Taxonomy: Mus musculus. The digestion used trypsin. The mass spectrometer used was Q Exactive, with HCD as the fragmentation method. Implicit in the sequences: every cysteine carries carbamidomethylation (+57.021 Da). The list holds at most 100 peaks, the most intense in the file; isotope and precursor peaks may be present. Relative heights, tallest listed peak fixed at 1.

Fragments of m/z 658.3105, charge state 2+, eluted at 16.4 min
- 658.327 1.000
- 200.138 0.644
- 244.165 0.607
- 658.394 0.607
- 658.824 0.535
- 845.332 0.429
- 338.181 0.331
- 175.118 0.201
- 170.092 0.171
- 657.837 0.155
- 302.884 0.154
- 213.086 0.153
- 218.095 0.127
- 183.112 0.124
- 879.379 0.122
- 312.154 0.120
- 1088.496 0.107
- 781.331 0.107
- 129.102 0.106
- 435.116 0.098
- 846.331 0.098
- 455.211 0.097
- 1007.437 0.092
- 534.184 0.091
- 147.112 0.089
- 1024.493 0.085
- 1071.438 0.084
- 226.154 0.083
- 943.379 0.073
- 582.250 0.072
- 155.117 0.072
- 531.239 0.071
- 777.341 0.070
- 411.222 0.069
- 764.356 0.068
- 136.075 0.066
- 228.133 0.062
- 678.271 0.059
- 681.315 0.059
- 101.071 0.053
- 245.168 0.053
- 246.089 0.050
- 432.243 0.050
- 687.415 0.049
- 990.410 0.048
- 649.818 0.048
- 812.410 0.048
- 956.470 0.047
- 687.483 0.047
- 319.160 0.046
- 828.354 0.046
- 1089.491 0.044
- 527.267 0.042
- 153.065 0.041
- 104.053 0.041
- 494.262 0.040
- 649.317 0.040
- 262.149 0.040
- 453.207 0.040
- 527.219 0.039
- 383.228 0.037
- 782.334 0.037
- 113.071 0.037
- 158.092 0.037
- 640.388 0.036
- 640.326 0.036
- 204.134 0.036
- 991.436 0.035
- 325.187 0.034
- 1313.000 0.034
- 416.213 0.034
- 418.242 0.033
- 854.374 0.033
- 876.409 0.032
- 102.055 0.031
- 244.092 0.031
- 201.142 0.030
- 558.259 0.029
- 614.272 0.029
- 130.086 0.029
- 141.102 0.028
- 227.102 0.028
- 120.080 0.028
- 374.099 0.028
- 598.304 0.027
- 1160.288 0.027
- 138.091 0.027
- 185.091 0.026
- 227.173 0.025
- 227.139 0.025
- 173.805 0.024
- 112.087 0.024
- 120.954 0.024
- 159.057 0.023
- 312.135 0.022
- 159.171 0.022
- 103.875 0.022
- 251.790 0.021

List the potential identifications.
NLPDVVM[+15.9949]N[+0.9840]GDPK, 99%

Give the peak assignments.
- immonium M, 104.053
- y1-H2O, 129.102
- y1-NH3, 130.086
- y1, 147.112
- a2, 200.138
- a2 isotope, 201.142
- y2-H2O, 226.154
- y2-NH3, 227.139
- b2, 228.133
- y2, 244.165
- y2 isotope, 245.168
- PDV internal, 312.154
- b3, 325.187
- PDVV internal, 411.222
- y4, 416.213
- M[+15.9949]N[+0.9840]GD internal, 435.116
- y5, 531.239
- PDVVM[+15.9949] internal, 558.259
- y6-CH4SO, 614.272
- y6, 678.271
- y7, 777.341
- y8-CH4SO, 812.410
- y8, 876.409
- y9, 991.436
- y10-CH4SO, 1024.493
- y10, 1088.496
- y10 isotope, 1089.491